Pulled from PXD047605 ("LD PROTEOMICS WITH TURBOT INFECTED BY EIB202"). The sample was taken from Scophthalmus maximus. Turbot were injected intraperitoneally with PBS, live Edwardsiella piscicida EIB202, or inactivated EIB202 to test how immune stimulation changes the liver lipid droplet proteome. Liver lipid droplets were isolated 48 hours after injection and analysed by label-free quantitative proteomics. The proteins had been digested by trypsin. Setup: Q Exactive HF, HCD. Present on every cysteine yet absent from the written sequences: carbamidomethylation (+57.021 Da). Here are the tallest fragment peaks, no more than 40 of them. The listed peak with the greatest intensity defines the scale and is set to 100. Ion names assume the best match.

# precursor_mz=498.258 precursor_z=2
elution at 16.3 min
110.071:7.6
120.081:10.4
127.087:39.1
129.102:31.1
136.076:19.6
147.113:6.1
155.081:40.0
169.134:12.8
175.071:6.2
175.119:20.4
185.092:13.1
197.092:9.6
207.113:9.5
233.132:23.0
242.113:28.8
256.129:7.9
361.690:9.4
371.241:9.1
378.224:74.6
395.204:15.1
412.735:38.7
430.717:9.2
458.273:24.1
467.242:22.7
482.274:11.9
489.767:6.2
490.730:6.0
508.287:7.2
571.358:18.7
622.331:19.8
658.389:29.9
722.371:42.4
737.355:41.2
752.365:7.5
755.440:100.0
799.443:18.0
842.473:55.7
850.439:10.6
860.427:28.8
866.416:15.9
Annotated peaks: 147.113: y1 +K, 722.371: y6, 361.690: y6^2, 175.071: b2 +SS, 129.102: y1-H2O, 256.129: b3-H2O, 136.076: Imm-Y
Leading candidate: SSVPSDLYK, probable
Theoretical neutral mass: 994.4971 Da
Bond coverage: 3 of 8
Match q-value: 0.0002
Measured neutral mass: 994.501 Da
Residues whose order the peaks leave open: P4-Y8
Apparently also in the isolation window: GPSPSLSPVR/2 at m/z 498.78, with 155.081: b2, 175.119: y1, 242.113: b3, 371.241: y3, 458.273: y4, 571.358: y5, 658.389: y6, 755.440: y7, 842.473: y8